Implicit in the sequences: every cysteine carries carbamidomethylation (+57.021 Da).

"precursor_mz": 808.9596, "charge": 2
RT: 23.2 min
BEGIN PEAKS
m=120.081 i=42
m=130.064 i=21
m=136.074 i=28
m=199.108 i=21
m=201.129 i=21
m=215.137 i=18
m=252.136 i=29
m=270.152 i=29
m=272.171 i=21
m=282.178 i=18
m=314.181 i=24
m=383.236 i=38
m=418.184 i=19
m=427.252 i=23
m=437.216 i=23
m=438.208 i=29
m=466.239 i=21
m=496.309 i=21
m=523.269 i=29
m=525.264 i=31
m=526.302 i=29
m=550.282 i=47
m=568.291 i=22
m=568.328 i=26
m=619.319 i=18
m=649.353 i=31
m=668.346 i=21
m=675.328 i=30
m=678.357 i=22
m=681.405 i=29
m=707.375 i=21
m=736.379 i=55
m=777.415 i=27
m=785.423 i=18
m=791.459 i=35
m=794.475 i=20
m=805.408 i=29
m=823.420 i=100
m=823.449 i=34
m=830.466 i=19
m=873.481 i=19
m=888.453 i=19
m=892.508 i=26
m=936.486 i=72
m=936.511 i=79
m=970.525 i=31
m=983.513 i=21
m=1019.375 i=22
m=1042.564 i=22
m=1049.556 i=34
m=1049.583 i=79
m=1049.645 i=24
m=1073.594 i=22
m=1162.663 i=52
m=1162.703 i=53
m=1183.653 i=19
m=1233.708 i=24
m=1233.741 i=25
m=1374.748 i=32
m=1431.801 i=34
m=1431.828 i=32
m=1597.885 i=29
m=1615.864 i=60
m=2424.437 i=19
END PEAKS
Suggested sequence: ANPTALLLSSVMMLR (prob. 99%)
Share of listed intensity explained: 31% | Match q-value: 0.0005
Fragment ions:
BEGIN PEAKS
m=120.081 i=42 "unassigned"
m=130.064 i=21 "unassigned"
m=136.074 i=28 "unassigned"
m=199.108 i=21 "unassigned"
m=201.129 i=21 "unassigned"
m=215.137 i=18 "unassigned"
m=252.136 i=29 "unassigned"
m=270.152 i=29 "unassigned"
m=272.171 i=21 "unassigned"
m=282.178 i=18 "unassigned"
m=314.181 i=24 "unassigned"
m=383.236 i=38 "unassigned"
m=418.184 i=19 "unassigned"
m=427.252 i=23 "unassigned"
m=437.216 i=23 "b5-H2O"
m=438.208 i=29 "unassigned"
m=466.239 i=21 "unassigned"
m=496.309 i=21 "internal-PTALL"
m=523.269 i=29 "unassigned"
m=525.264 i=31 "unassigned"
m=526.302 i=29 "unassigned"
m=550.282 i=47 "y4"
m=568.291 i=22 "unassigned"
m=568.328 i=26 "unassigned"
m=619.319 i=18 "unassigned"
m=649.353 i=31 "y5"
m=668.346 i=21 "unassigned"
m=675.328 i=30 "unassigned"
m=678.357 i=22 "unassigned"
m=681.405 i=29 "b7"
m=707.375 i=21 "unassigned"
m=736.379 i=55 "y6"
m=777.415 i=27 "unassigned"
m=785.423 i=18 "unassigned"
m=791.459 i=35 "unassigned"
m=794.475 i=20 "b8"
m=805.408 i=29 "y7-H2O"
m=823.420 i=100 "y7"
m=823.449 i=34 "unassigned"
m=830.466 i=19 "unassigned"
m=873.481 i=19 "unassigned"
m=888.453 i=19 "unassigned"
m=892.508 i=26 "unassigned"
m=936.486 i=72 "unassigned"
m=936.511 i=79 "y8"
m=970.525 i=31 "unassigned"
m=983.513 i=21 "unassigned"
m=1019.375 i=22 "unassigned"
m=1042.564 i=22 "unassigned"
m=1049.556 i=34 "unassigned"
m=1049.583 i=79 "y9"
m=1049.645 i=24 "unassigned"
m=1073.594 i=22 "unassigned"
m=1162.663 i=52 "y10"
m=1162.703 i=53 "unassigned"
m=1183.653 i=19 "unassigned"
m=1233.708 i=24 "y11"
m=1233.741 i=25 "unassigned"
m=1374.748 i=32 "unassigned"
m=1431.801 i=34 "y13"
m=1431.828 i=32 "unassigned"
m=1597.885 i=29 "unassigned"
m=1615.864 i=60 "unassigned"
m=2424.437 i=19 "unassigned"
END PEAKS

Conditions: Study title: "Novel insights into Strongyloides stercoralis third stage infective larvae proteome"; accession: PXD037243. Species sampled: Strongyloides stercoralis. Conditions of this sample: material: infective third-stage larvae (iL3); time: 3 days agar plate culture; extract: RapiGest SF in TEAB lysate, tryptic digest. Enzyme used for proteolysis: trypsin. The experiment used TripleTOF 5600 as its mass spectrometer.